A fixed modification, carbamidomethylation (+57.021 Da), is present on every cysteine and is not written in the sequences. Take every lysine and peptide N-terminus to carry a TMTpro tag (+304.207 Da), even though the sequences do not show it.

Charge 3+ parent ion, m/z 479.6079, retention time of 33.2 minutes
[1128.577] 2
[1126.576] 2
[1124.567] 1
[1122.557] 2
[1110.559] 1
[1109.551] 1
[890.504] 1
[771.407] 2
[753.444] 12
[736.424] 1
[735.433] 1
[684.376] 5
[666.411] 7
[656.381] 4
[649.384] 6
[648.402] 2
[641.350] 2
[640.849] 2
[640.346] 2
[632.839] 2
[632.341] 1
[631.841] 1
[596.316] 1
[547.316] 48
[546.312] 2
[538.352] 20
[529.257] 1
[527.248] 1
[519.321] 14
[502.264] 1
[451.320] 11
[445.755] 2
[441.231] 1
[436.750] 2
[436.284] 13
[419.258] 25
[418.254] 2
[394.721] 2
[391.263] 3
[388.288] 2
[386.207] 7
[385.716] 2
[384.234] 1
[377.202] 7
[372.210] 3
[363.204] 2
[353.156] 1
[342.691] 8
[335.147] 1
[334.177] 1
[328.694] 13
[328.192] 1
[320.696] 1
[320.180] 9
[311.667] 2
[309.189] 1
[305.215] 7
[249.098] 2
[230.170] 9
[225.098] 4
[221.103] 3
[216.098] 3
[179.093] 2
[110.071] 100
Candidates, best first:
#1 NQHSQSK - confident
PTMs: only the fixed ones | Formula: C48[13C]14H103N15[15N]4O19 | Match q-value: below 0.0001 | Taxon: Homo sapiens | Neutral mass: 1435.802 Da | Stretches of unproven order: none
Identified fragments:
mz,ion
110.071,immonium H
216.098,internal SQ
225.098,internal HS
305.215,whole tag
334.177,b3-NH3++
335.147,internal QHS-H2O
342.691,b3++
353.156,internal QHS
377.202,b4-H2O++
386.207,b4++
391.263,a1
419.258,b1
436.750,y5-H2O++
441.231,b5-H2O++
445.755,y5++
451.320,y1
519.321,a2
538.352,y2
547.316,b2
648.402,y3-H2O
649.384,y3-NH3
656.381,a3
666.411,y3
684.376,b3
735.433,y4-H2O
753.444,y4
771.407,b4
890.504,y5

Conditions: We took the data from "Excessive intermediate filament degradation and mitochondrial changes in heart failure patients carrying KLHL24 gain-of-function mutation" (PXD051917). The sample was taken from Homo sapiens. For digestion, trypsin was used. Spectra were recorded on Orbitrap Exploris 480 using HCD fragmentation.